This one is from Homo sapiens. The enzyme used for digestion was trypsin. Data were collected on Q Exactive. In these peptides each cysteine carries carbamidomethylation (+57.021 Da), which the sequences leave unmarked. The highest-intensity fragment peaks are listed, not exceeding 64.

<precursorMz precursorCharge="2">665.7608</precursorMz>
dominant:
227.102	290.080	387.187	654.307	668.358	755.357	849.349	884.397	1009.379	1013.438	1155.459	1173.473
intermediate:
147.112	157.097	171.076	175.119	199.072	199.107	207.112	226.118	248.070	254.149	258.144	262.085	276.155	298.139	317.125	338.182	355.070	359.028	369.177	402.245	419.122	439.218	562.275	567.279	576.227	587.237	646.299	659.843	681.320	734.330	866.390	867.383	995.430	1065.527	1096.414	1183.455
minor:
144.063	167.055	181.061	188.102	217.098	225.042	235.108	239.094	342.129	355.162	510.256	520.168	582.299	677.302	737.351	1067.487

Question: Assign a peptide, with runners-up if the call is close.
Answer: FSSCN[+0.9840]GDCGAVR (confidence 99%)

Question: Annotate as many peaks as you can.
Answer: [(175.119, "y1"), (207.112, "a2"), (217.098, "b2-H2O"), (235.108, "b2"), (402.245, "y4"), (562.275, "y5"), (677.302, "y6"), (734.330, "y7"), (849.349, "y8"), (1009.379, "y9"), (1096.414, "y10"), (1183.455, "y11")]